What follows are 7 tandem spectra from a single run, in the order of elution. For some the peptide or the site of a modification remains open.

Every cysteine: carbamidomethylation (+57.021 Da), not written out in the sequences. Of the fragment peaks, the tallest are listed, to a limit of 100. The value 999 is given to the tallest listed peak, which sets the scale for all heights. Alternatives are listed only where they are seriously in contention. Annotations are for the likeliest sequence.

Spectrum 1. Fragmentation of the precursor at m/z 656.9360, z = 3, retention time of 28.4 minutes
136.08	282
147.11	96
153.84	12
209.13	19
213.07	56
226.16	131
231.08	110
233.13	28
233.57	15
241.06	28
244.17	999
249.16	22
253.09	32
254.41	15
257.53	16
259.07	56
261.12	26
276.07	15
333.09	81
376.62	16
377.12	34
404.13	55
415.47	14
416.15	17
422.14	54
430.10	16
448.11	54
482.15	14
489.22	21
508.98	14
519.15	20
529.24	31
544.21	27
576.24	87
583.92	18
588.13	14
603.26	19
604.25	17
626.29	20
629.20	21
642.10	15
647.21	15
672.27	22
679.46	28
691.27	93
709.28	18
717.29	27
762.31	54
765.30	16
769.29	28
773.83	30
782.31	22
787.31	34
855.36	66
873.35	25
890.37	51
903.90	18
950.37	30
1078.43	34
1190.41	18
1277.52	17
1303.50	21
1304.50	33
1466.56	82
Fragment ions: 147.11 -> y1+ +K | 244.17 -> y2+ +P | 576.24 -> y5+ +CGD | 691.27 -> y6+ +D | 762.31 -> y7+ +A | 890.37 -> y8+ +Q | 717.29 -> y12++ | 773.83 -> y13++ +I | 855.36 -> y14++ +Y | 903.90 -> y15++ +P | 226.16 -> y2-H2O+ | 873.35 -> y8-NH3+ | 233.13 -> int. PY-CO | 253.09 -> int. DH | 261.12 -> int. PY | 276.07 -> int. DC | 333.09 -> int. DCG | 416.15 -> int. DHY | 448.11 -> int. DCGD | 529.24 -> int. YIDH | 544.21 -> int. DHYQ | 626.29 -> int. PYIDH | 136.08 -> imm Y
Likeliest peptide: CPYIDHYQQADCGDPK as its M+2 isotope, probability 70%; CPYIDHYQ[+0.9840]QADCGDPK as its M+1 isotope, probability 15%

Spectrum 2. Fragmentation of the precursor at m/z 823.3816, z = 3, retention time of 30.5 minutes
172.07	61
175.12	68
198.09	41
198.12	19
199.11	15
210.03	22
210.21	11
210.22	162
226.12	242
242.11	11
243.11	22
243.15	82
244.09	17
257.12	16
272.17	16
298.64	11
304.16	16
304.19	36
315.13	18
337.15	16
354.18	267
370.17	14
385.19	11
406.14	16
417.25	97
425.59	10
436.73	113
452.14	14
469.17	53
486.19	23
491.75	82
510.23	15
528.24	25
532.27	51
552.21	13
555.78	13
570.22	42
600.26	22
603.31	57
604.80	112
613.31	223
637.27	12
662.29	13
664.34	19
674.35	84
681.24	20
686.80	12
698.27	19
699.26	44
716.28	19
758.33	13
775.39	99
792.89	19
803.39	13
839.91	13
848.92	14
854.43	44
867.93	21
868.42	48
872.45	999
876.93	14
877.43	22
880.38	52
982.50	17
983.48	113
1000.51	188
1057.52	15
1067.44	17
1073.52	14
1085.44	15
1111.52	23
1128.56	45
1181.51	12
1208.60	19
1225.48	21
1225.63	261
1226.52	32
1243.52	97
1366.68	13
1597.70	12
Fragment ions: 175.12 -> y1+ +R | 304.16 -> y2+ +E | 417.25 -> y3+ +L | 532.27 -> y4+ +D | 603.31 -> y5+ +A | 674.35 -> y6+ +A | 775.39 -> y7+ +T | 872.45 -> y8+ +P | 436.73 -> y8++ | 1000.51 -> y9+ +Q | 1128.56 -> y10+ +Q | 1225.63 -> y11+ +P | 613.31 -> y11++ | 876.93 -> y17++ | 172.07 -> b2+ +GN | 243.11 -> b3+ +A | 486.19 -> b5+ +N[+0.9840]Q | 716.28 -> b7+ +TE | 1085.44 -> b11+ | 1243.52 -> b13+ +GT | 854.43 -> y8-H2O+ | 982.50 -> y9-H2O+ | 983.48 -> y9-NH3+ | 491.75 -> y9-H2O++ | 555.78 -> y10-H2O++ | 1208.60 -> y11-NH3+ | 604.80 -> y11-NH3++ | 839.91 -> y16-NH3++ | 867.93 -> y17-H2O++ | 868.42 -> y17-NH3++ | 469.17 -> b5-NH3+ | 570.22 -> b6-NH3+ | 698.27 -> b7-H2O+ | 699.26 -> b7-NH3+ | 1067.44 -> b11-H2O+ | 198.12 -> int. PQ-CO | 199.11 -> int. TP | 226.12 -> int. PQ | 242.11 -> int. GPS | 244.09 -> int. N[+0.9840]Q | 257.12 -> int. QQ | 315.13 -> int. AN[+0.9840]Q | 354.18 -> int. PQQ | 370.17 -> int. GPSQ | 877.43 -> y17++ iso1
Likeliest peptide: GNAN[+0.9840]QTEGPSQGTPQQPTAADLER, probability 75%; GNANQ[+0.9840]TEGPSQGTPQQPTAADLER, probability 15%; GN[+0.9840]ANQTEGPSQGTPQQPTAADLER, probability 10%

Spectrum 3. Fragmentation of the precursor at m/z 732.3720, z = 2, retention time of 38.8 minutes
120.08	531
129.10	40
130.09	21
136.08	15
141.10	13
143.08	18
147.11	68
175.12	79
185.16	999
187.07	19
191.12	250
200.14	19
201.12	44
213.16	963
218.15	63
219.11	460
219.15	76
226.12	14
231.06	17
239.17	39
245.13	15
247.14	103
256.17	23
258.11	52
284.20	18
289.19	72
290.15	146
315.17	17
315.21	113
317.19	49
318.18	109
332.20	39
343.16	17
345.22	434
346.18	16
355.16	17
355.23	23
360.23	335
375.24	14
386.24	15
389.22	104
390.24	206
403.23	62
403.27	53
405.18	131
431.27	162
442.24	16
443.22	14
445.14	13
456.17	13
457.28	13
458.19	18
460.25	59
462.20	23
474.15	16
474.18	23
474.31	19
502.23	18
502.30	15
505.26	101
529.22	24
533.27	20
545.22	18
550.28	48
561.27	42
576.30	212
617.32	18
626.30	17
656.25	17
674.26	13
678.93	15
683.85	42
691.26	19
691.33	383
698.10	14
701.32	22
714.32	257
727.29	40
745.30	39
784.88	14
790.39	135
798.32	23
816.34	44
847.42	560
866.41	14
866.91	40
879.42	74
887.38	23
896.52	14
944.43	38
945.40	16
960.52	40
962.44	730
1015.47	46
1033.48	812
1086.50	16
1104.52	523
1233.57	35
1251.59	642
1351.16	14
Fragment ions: 147.11 -> y1+ +K | 218.15 -> y2+ +A | 289.19 -> y3+ +A | 390.24 -> y4+ +T | 505.26 -> y5+ +D | 576.30 -> y6+ +A | 691.33 -> y7+ +D | 790.39 -> y8+ +V | 847.42 -> y9+ +G | 962.44 -> y10+ +D | 1033.48 -> y11+ +A | 1104.52 -> y12+ +A | 1251.59 -> y13+ +F | 626.30 -> y13++ | 213.16 -> b2+ +IV | 360.23 -> b3+ +F | 431.27 -> b4+ +A | 502.30 -> b5+ +A | 129.10 -> y1-H2O+ | 130.09 -> y1-NH3+ | 200.14 -> y2-H2O+ | 201.12 -> y2-NH3+ | 944.43 -> y10-H2O+ | 1015.47 -> y11-H2O+ | 1086.50 -> y12-H2O+ | 1233.57 -> y13-H2O+ | 185.16 -> a2+ | 403.27 -> a4+ | 474.31 -> a5+ | 143.08 -> int. AA | 187.07 -> int. AD | 191.12 -> int. FA-CO | 219.11 -> int. FA | 219.15 -> int. VF-CO | 247.14 -> int. VF | 258.11 -> int. AAD | 290.15 -> int. FAA | 318.18 -> int. VFA | 343.16 -> int. ADGV | 389.22 -> int. VFAA | 405.18 -> int. FAAD | 120.08 -> imm F
Likeliest peptide: IVFAADGVDADTAAK, probability 99%
Modified residues: none
Precursor error: -0.6 ppm
Share of listed intensity explained: 81%

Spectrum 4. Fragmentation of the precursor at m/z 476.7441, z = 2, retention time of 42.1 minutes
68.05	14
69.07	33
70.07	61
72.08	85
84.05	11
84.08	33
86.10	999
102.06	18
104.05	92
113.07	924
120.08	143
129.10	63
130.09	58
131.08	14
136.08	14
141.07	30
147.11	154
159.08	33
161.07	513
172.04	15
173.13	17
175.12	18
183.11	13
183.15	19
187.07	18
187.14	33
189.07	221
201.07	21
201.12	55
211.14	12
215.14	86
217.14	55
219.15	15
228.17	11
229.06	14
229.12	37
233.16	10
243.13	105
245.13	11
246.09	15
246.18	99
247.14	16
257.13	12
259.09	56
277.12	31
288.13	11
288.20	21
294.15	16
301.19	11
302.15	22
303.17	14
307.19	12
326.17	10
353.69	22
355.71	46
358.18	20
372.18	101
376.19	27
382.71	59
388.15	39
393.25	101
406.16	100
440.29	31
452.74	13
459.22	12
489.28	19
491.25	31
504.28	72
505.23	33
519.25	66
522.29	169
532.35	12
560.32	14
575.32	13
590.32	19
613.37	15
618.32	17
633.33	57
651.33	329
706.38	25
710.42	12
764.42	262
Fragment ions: 147.11 -> y1+ +K | 246.18 -> y2+ +V | 393.25 -> y3+ +F | 522.29 -> y4+ +E | 651.33 -> y5+ +E | 326.17 -> y5++ | 764.42 -> y6+ +I | 382.71 -> y6++ | 189.07 -> b2+ +GM | 302.15 -> b3+ +I | 129.10 -> y1-H2O+ | 130.09 -> y1-NH3+ | 228.17 -> y2-H2O+ | 504.28 -> y4-H2O+ | 633.33 -> y5-H2O+ | 161.07 -> a2+ | 215.14 -> int. IE-CO | 217.14 -> int. MI-CO | 219.15 -> int. FV-CO | 243.13 -> int. IE | 245.13 -> int. MI | 247.14 -> int. FV | 259.09 -> int. EE | 277.12 -> int. EF | 358.18 -> int. EFV-H2O | 372.18 -> int. IEE | 376.19 -> int. EFV | 388.15 -> int. EEF-H2O | 406.16 -> int. EEF | 505.23 -> int. EEFV | 519.25 -> int. IEEF | 72.08 -> imm V | 84.05 -> imm E-H2O | 84.08 -> imm K-NH3 | 86.10 -> imm L/I | 102.06 -> imm E | 104.05 -> imm M | 120.08 -> imm F
Likeliest peptide: GMIEEFVK, probability 99%
Modified residues: none
Precursor error: +0.1 ppm
Share of listed intensity explained: 70%

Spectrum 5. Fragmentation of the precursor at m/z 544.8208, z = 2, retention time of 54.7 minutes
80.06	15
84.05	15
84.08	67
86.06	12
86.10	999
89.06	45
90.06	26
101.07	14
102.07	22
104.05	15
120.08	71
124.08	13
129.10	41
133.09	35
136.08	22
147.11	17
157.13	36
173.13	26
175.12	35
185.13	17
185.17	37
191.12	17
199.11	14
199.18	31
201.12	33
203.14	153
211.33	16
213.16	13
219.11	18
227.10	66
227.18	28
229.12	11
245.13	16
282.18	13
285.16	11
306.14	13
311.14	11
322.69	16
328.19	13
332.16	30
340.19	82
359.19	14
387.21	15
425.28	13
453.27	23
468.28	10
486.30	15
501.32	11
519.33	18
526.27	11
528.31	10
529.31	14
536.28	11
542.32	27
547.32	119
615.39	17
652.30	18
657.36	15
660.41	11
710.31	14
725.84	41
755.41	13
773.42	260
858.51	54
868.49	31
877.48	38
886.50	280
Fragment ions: 90.06 -> y1+ +A | 203.14 -> y2+ +L | 542.32 -> y5+ +PEL | 547.32 -> b5+ | 322.69 -> b6++ +P | 773.42 -> b7+ +E | 387.21 -> b7++ | 886.50 -> b8+ +L | 185.13 -> y2-H2O+ | 529.31 -> b5-H2O+ | 755.41 -> b7-H2O+ | 868.49 -> b8-H2O+ | 519.33 -> a5+ | 858.51 -> a8+ | 199.11 -> int. PE-CO | 199.18 -> int. LL-CO | 227.10 -> int. PE | 227.18 -> int. LL | 306.14 -> int. TFG | 340.19 -> int. LPE | 453.27 -> int. LPEL | 84.05 -> imm E-H2O | 84.08 -> imm K-NH3 | 86.10 -> imm L/I | 120.08 -> imm F
Likeliest peptide: KTFGLPELLA, probability 98%
Modified residues: none
Precursor error: -0.6 ppm
Share of listed intensity explained: 74%

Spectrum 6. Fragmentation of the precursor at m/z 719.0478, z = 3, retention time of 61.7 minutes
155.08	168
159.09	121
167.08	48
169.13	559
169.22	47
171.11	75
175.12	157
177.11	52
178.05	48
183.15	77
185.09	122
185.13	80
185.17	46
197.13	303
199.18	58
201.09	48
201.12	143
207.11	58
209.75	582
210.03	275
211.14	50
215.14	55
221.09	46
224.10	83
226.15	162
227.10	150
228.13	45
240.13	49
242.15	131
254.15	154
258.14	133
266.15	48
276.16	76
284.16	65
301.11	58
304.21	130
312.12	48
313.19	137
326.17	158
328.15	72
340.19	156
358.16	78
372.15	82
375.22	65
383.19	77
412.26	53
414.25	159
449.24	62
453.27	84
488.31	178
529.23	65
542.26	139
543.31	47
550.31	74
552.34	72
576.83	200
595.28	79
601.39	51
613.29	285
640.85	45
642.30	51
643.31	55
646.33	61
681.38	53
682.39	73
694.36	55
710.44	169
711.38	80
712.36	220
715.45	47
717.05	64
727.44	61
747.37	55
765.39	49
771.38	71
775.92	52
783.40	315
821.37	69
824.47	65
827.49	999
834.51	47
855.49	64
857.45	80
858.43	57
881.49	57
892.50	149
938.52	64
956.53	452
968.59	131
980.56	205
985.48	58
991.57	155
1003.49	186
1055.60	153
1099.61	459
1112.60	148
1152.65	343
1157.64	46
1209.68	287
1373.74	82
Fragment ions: 276.16 -> y2+ +EK | 375.22 -> y3+ +V | 488.31 -> y4+ +L | 601.39 -> y5+ +I | 827.49 -> y7+ +PE | 414.25 -> y7++ | 956.53 -> y8+ +E | 1055.60 -> y9+ +V | 1152.65 -> y10+ +P | 576.83 -> y10++ | 1209.68 -> y11+ +G | 892.50 -> y17++ | 301.11 -> b3+ +N[+0.9840]GQ | 372.15 -> b4+ +A | 542.26 -> b6+ +GL | 613.29 -> b7+ +A | 712.36 -> b8+ +V | 783.40 -> b9+ +A | 1003.49 -> b11+ +YG | 258.14 -> y2-H2O+ | 938.52 -> y8-H2O+ | 595.28 -> b7-H2O+ | 694.36 -> b8-H2O+ | 765.39 -> b9-H2O+ | 985.48 -> b11-H2O+ | 242.15 -> int. AGL | 254.15 -> int. GPV | 313.19 -> int. AGLA | 326.17 -> int. PVE | 340.19 -> int. PEI | 383.19 -> int. GPVE | 453.27 -> int. PEIL | 552.34 -> int. PEILV | 681.38 -> int. PEILVE
Likeliest peptide: N[+0.9840]GQAGLAVAYGPVEPEILVEK, probability 98%
Modified residues: deamidation on N1
Precursor error: +0.3 ppm
Share of listed intensity explained: 46%

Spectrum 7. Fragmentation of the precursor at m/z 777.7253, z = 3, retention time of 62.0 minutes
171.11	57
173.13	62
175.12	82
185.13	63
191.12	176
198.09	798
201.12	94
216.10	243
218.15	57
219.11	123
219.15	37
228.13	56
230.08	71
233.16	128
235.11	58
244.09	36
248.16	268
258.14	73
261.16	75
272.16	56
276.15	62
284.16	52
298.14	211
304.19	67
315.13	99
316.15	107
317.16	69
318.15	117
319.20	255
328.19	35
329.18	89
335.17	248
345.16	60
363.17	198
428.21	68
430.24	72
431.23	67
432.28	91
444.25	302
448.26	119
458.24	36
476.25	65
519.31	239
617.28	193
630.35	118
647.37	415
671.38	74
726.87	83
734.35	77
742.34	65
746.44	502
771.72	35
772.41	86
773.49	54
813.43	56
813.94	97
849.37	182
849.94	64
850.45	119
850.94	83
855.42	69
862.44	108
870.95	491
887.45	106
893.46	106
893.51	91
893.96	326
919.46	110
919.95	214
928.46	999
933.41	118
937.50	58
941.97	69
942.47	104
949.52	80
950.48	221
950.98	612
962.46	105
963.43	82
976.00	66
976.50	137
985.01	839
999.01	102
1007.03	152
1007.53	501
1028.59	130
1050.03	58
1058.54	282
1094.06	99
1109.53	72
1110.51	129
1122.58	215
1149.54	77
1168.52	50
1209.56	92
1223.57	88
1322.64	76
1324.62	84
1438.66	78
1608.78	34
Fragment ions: 248.16 -> y2+ +TK | 319.20 -> y3+ +A | 432.28 -> y4+ +L | 519.31 -> y5+ +S | 647.37 -> y6+ +Q | 746.44 -> y7+ +V | 893.51 -> y8+ +F | 1122.58 -> y10+ +DN | 813.43 -> y14++ | 870.95 -> y15++ +D | 928.46 -> y16++ +N[+0.9840] | 985.01 -> y17++ +L | 1058.54 -> y18++ +F | 1094.06 -> y19++ +A | 216.10 -> b3+ +GSA | 363.17 -> b4+ +F | 476.25 -> b5+ +L | 1110.51 -> b10+ | 1324.62 -> b12+ +VD | 1438.66 -> b13+ +N | 630.35 -> y6-NH3+ | 726.87 -> y13-NH3++ | 862.44 -> y15-NH3++ | 919.46 -> y16-H2O++ | 919.95 -> y16-NH3++ | 976.00 -> y17-H2O++ | 976.50 -> y17-NH3++ | 1050.03 -> y18-NH3++ | 198.09 -> b3-H2O+ | 345.16 -> b4-H2O+ | 458.24 -> b5-H2O+ | 335.17 -> a4+ | 448.26 -> a5+ | 771.72 -> parent-H2O+++ | 173.13 -> int. TV-CO | 185.13 -> int. LA | 191.12 -> int. AF-CO | 201.12 -> int. TV | 219.11 -> int. AF | 228.13 -> int. VQ | 230.08 -> int. DN | 233.16 -> int. FL-CO | 261.16 -> int. FL | 272.16 -> int. SLA | 298.14 -> int. TVD-H2O | 316.15 -> int. TVD | 329.18 -> int. QSL | 813.94 -> y14++ iso1
Likeliest peptide: GSAFLN[+0.9840]DRFTVDNFVQSLATK, probability 99%
Modified residues: deamidation on N6
Precursor error: -0.1 ppm
Share of listed intensity explained: 61%

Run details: The sample is from Synechocystis sp. PCC 6803 substr. GT-I. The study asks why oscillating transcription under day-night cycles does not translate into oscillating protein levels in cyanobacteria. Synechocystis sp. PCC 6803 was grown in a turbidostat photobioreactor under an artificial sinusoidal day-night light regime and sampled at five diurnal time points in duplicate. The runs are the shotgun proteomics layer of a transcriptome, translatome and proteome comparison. Experimental condition: strain: PCC 6803 substrain GT-I; material: cells; medium: BG-11; setting: turbidostat photobioreactor, artificial day-night light regime, 7% CO2. Protein cleavage by trypsin. Acquisition details: instrument Q Exactive HF, fragmentation HCD.